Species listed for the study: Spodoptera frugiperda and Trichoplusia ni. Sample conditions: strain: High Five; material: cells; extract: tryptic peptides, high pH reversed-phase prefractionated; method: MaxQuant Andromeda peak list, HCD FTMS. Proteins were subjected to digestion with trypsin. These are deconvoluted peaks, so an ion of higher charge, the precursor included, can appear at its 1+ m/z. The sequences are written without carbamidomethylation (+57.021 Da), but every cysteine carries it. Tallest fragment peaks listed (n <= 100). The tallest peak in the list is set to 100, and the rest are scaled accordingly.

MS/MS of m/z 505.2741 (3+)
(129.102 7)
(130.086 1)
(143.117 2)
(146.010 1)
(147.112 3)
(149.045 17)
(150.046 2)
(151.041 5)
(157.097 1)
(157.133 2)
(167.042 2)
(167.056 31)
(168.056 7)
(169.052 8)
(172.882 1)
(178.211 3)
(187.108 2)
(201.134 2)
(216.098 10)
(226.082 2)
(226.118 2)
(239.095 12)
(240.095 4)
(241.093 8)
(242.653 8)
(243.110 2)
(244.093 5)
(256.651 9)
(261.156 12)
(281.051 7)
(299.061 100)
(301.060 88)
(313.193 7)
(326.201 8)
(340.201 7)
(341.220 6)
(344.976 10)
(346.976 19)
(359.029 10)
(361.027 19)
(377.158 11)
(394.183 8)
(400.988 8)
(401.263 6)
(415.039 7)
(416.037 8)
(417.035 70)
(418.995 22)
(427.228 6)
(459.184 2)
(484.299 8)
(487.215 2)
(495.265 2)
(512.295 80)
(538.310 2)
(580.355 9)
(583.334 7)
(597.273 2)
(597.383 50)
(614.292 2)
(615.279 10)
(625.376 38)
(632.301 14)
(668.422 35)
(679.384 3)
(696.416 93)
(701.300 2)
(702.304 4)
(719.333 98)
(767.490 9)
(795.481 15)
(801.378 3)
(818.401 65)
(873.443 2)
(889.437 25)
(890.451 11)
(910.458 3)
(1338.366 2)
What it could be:
#1 LRNQLAVSQNENK [very strong, 99%]
Modified residues: none
Molecular formula: C62H108N22O22
Theoretical neutral mass: 1512.8009 Da
Share of listed intensity explained: 53%
Cleavages seen: 7 of 12
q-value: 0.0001
Order not fixed by the main ion series: L1-Q4, Q9-E11
What each peak is:
* 129.10 = y1-H2O
* 130.09 = y1-NH3
* 147.11 = y1
* 187.11 = internal VS
* 216.10 = internal SQ
* 226.08 = internal NE-H2O
* 243.11 = internal NQ
* 244.09 = internal NE
* 256.65 = b4++
* 261.16 = y2
* 313.19 = b5++
* 340.20 = b6-NH3++
* 427.23 = internal NQLA
* 459.18 = internal SQNE
* 484.30 = a4
* 487.22 = y4-NH3
* 495.27 = b4-NH3
* 512.30 = b4
* 597.38 = a5
* 614.29 = y5-H2O
* 615.28 = y5-NH3
* 625.38 = b5
* 632.30 = y5
* 668.42 = a6
* 679.38 = b6-NH3
* 696.42 = b6
* 702.30 = y6-NH3
* 719.33 = y6
* 767.49 = a7
* 795.48 = b7
* 801.38 = y7-NH3
* 818.40 = y7
* 889.44 = y8